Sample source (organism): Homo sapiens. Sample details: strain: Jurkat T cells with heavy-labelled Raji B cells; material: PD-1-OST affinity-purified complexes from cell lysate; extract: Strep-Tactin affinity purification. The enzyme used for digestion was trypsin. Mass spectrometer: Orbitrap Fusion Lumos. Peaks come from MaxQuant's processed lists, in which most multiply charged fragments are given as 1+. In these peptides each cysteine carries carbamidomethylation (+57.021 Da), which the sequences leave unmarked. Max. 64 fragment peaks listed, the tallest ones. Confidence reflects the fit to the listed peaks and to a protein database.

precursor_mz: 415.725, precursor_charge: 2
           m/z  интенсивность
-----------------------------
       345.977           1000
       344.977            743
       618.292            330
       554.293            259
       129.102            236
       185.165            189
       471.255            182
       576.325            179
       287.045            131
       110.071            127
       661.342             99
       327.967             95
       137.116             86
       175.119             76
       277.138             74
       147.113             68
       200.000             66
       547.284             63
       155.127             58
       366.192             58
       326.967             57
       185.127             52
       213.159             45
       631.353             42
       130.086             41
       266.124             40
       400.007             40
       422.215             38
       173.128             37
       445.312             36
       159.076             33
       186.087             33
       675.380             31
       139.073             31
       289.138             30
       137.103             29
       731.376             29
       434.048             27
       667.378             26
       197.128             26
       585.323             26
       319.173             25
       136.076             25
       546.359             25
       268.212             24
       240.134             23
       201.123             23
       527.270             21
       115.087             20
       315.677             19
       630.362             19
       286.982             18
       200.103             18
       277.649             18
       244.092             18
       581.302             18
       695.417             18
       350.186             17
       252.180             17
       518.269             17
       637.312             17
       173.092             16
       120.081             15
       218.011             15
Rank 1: VIM[Oxidation]ATNR[Label:13C(6)15N(4)]
P(correct): 50%
Next best: VLM[Oxidation]ATNR[Label:13C(6)15N(4)], 50%
The sequence fits with Ile and with Leu.
Observed mass: 829.435 Da
Marked peaks (best match):
y1: 185.13
y4: 471.26
y5: 618.29
y6: 731.38
y6 2+: 366.19
b2: 213.16
y5-CH4SO: 554.29
y6-CH4SO: 667.38
a2: 185.17